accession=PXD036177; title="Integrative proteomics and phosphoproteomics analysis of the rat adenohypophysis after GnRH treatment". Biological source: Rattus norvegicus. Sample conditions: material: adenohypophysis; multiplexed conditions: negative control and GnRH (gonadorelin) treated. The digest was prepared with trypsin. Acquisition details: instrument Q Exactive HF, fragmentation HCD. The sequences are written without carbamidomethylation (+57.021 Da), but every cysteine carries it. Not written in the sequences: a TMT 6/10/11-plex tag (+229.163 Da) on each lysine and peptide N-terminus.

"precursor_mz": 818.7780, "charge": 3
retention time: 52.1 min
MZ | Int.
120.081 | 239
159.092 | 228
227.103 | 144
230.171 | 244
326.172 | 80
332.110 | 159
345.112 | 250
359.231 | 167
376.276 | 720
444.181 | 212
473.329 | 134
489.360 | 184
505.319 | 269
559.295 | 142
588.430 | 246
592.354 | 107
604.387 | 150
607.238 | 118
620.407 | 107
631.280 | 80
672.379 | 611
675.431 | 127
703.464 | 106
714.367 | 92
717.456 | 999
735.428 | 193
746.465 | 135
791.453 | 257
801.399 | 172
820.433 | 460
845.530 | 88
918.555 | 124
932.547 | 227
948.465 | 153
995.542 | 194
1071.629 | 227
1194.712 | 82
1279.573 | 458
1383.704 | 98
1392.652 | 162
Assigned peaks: 376.28 = y1; 505.32 = y2; 604.39 = y3; 675.43 = y4; 746.47 = y5; 845.53 = y6; 1071.63 = y8; 735.43 = b5; 995.54 = b7; 1383.70 = b10; 326.17 = internal PEV; 120.08 = Imm-F; 159.09 = Imm-W; 230.17 = intact tag
Call: SFIGTPYWMAPEVAAVEK, 0.99
Chemical formula: C110[13C]8H178N22[15N]2O30S
Precursor mass error: +2.1 ppm
Share of listed intensity explained: 33%
Protein match: Mitogen-activated protein kinase kinase kinase kinase (Map4k5, A0A8I6AJ75)
Protein positions: 174-191
Organism: Rattus norvegicus
Neutral mass: 2453.312 Da
Residues whose order the peaks leave open: S1-T5, P6-Y7, W8-A10, P11-E12